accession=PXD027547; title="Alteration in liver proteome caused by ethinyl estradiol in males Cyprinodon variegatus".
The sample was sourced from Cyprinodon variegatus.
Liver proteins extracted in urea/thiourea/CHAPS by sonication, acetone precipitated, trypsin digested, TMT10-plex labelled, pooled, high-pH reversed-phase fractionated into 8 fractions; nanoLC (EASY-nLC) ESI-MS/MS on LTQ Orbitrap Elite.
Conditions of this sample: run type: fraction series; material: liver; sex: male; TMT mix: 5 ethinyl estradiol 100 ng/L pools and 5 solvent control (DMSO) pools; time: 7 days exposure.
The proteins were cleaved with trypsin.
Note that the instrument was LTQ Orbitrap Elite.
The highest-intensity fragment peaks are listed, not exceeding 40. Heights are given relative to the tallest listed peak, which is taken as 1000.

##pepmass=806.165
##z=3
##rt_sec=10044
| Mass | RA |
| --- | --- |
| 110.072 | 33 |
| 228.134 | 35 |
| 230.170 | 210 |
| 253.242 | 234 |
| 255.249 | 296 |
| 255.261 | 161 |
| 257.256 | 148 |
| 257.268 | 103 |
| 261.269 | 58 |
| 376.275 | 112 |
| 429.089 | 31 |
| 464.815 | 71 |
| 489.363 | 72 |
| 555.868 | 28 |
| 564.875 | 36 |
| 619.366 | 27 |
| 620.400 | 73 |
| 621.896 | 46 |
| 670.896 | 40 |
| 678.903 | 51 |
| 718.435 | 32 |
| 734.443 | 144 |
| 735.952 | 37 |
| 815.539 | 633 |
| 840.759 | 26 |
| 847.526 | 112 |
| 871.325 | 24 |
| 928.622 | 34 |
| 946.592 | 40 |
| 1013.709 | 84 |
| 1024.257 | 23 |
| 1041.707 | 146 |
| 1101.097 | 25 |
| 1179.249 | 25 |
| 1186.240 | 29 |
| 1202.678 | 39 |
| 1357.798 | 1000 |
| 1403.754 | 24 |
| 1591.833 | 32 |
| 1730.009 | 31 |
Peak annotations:
internal IN	228.134
whole tag	230.170
y1	376.275
b4²⁺	464.815
y2	489.363
b6-H2O²⁺	555.868
b6²⁺	564.875
y3	620.400
b7²⁺	621.896
b8-NH3²⁺	670.896
y4	734.443
b9²⁺	735.952
b3	815.539
y5	847.526
b4	928.622
y6	946.592
a5	1013.709
b5	1041.707
b8	1357.798
Putative IDs:
1. [TMT6plex]-K[TMT6plex]LDILSNDLVINMIK[TMT6plex]: 0.90
2. [TMT6plex]-K[TMT6plex]LDILSNDLVINMLK[TMT6plex]: 0.10
Modified residues: a TMT 6/10/11-plex tag on the N-terminus, a TMT 6/10/11-plex tag on K1 and a TMT 6/10/11-plex tag on K15 | Intensity explained: 67% | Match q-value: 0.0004 | Residues whose order the peaks leave open: K1-D3